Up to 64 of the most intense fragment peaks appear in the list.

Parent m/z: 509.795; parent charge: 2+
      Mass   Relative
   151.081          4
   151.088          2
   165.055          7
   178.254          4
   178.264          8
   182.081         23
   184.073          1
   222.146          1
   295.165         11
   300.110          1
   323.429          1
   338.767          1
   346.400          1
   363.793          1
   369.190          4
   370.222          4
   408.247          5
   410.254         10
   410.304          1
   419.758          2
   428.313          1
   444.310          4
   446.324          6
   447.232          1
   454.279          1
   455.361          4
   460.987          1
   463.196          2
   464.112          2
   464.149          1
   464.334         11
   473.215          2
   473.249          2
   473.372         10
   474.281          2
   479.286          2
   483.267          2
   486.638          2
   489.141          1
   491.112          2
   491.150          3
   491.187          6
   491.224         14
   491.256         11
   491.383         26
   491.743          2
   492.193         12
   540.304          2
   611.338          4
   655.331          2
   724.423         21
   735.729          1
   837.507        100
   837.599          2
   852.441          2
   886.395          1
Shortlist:
- VPTELALLY [highly likely, 95%]
Matched intensity: 46%
Source protein: Transmembrane protein 19 (TMEM19, Q96HH6)
Position in protein: 142-150
Organism: Homo sapiens
Neutral mass: 1017.575 Da
Order not fixed by the main ion series: V1-L5
Assignments: 182.081 is y1; 295.165 is y2; 408.247 is y3; 479.286 is y4; 540.304 is b5; 611.338 is b6; 724.423 is b7; 837.507 is b8

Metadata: Source species: Homo sapiens. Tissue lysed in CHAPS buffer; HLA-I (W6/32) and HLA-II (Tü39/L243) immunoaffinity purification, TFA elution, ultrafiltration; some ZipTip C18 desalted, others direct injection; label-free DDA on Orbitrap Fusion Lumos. The sample: material: brain tumor tissue; clinical group: medulloblastoma; extract: HLA class I immunoprecipitation (W6/32). Enzyme: none (no digestion step). Fragment spectra were generated by CID and measured on Orbitrap Fusion Lumos.